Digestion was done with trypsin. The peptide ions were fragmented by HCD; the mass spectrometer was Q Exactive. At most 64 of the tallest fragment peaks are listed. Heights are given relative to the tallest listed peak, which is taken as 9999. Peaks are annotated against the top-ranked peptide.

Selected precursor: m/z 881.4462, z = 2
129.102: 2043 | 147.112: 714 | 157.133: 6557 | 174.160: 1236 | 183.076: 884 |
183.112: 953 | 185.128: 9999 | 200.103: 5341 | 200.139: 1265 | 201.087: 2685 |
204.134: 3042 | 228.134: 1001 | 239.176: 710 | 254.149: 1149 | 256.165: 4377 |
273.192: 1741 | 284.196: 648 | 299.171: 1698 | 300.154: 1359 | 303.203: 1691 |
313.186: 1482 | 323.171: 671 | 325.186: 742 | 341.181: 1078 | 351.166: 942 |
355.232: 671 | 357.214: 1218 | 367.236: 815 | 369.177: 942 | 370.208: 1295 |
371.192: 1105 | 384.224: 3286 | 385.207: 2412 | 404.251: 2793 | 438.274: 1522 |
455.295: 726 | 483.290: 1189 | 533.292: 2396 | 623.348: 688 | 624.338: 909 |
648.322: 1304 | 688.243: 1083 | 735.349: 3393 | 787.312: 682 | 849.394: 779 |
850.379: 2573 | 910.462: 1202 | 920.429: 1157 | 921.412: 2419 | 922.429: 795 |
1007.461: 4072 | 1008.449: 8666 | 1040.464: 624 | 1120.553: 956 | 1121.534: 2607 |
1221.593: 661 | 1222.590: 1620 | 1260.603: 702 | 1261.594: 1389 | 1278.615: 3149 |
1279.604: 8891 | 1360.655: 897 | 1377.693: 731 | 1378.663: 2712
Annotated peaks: y1 at 147.112; y2 at 204.134; y3 at 303.203; y4 at 404.251; y5 at 533.292; y6 at 648.322; y7 at 735.349; y8 at 850.379; y9 at 921.412; y10 at 1008.449; y11 at 1121.534; y12 at 1222.590; y13 at 1279.604; y14 at 1378.663; b2 at 185.128; b3 at 256.165; b4 at 384.224; b5 at 483.290; y1-H2O at 129.102; y13-H2O at 1261.594; y14-H2O at 1360.655; b7-H2O at 623.348; b7-NH3 at 624.338; a2 at 157.133; a5 at 455.295; internal-AQ at 200.103; internal-QV-CO at 200.139; internal-QV at 228.134; internal-AQV at 299.171; internal-IAQ at 313.186
Proposed peptide: AIAQVGTISAN(deam)SDETVGK
Confidence: 95%
Modified residues: deamidation on N11
Calculated mass: 1760.8792 Da
Cleavages seen: 16 of 17
Measured neutral mass: 1760.878 Da
Residues whose order the peaks leave open: A1-I2